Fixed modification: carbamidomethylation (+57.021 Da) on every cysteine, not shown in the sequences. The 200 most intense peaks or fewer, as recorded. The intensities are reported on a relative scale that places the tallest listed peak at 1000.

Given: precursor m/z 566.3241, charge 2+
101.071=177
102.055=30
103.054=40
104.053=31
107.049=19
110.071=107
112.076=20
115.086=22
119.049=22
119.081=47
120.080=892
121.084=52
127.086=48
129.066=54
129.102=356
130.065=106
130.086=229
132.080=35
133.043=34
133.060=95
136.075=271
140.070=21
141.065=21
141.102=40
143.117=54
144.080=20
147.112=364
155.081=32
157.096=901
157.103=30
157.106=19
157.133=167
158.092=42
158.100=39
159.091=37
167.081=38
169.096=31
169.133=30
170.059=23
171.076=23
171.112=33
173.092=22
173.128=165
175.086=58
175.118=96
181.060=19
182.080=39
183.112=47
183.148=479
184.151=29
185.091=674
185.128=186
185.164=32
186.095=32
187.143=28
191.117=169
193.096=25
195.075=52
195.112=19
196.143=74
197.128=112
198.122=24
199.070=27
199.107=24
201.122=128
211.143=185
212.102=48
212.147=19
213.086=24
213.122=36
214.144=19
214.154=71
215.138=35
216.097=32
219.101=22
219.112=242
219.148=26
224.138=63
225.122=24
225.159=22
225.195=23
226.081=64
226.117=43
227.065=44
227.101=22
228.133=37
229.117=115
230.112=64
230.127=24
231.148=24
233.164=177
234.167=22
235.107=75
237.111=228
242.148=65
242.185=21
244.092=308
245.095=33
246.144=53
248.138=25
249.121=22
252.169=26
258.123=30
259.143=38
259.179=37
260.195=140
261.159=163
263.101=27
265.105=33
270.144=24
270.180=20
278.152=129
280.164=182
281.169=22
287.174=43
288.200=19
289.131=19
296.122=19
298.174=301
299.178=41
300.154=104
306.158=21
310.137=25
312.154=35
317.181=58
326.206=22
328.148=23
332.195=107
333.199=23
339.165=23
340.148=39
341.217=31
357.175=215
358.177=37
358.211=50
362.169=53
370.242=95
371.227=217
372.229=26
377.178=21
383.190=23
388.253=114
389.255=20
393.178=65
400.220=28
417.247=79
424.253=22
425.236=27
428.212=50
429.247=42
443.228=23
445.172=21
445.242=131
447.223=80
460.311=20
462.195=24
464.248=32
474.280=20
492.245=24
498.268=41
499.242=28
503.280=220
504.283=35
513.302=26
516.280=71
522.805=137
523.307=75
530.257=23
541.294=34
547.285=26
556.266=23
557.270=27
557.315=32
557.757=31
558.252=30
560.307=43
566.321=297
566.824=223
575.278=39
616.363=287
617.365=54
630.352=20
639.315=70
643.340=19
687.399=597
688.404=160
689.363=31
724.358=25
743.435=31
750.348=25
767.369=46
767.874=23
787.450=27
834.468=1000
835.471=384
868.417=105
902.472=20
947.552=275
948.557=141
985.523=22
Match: SPIFALDQLK
Probability: 0.99
Modified residues: none | Precursor error: +0.1 ppm | Explained intensity: 70% | Bonds covered: 9 of 9
Fragment ions: 101.07 (immonium Q) | 120.08 (immonium F) | 121.08 (immonium F M+1) | 129.10 (y1-H2O) | 130.09 (y1-NH3) | 147.11 (y1) | 157.10 (a2) | 157.13 (int AL-CO) | 167.08 (b2-H2O) | 183.15 (int PI-CO) | 184.15 (int PI-CO M+1) | 185.09 (b2) | 185.13 (int AL) | 186.10 (b2 M+1) | 191.12 (int FA-CO) | 201.12 (int LD-CO) | 211.14 (int PI) | 212.15 (int PI M+1) | 216.10 (int DQ-CO) | 219.11 (int FA) | 229.12 (int LD) | 233.16 (int IF-CO) | 234.17 (int IF-CO M+1) | 242.19 (y2-H2O) | 244.09 (int DQ) | 245.10 (int DQ M+1) | 260.20 (y2) | 261.16 (int IF) | 270.18 (a3) | 280.16 (b3-H2O) | 281.17 (b3-H2O M+1) | 298.17 (b3) | 299.18 (b3 M+1) | 300.15 (int ALD) | 332.20 (int IFA) | 333.20 (int IFA M+1) | 357.18 (int LDQ) | 358.18 (int LDQ M+1) | 358.21 (int PIF) | 370.24 (y3-H2O) | 371.23 (y3-NH3) | 372.23 (y3-NH3 M+1) | 388.25 (y3) | 389.26 (y3 M+1) | 417.25 (a4) | 428.21 (int ALDQ) | 429.25 (int PIFA) | 445.24 (b4) | 447.22 (int FALD) | 474.28 (y8++) | 498.27 (b5-H2O) | 503.28 (y4) | 504.28 (y4 M+1) | 516.28 (b5) | 522.81 (y9++) | 523.31 (y9++ M+1) | 557.32 (parent-H2O++) | 566.32 (parent++) | 566.82 (parent++ M+1) | 616.36 (y5) | 617.37 (y5 M+1) | 687.40 (y6) | 688.40 (y6 M+1) | 834.47 (y7) | 835.47 (y7 M+1) | 947.55 (y8) | 948.56 (y8 M+1) | 985.52 (b9)
Probably mixed in: QIAENAGLDPTEILSK/3 at m/z 566.97, with 242.15 (b2) | 460.31 (y4) | 556.27 (b5) | 787.45 (y7) | 902.47 (y8)

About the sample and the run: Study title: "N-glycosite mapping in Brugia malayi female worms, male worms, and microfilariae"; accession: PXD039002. Sample origin: Brugia malayi. Conditions of this sample: material: microfilariae; time: microfilariae; treatment: PNGase F deglycosylation in 18O water; extract: total tryptic peptides (no enrichment). The enzyme used for digestion was trypsin. The instrument was Q Exactive, and the fragmentation method was HCD.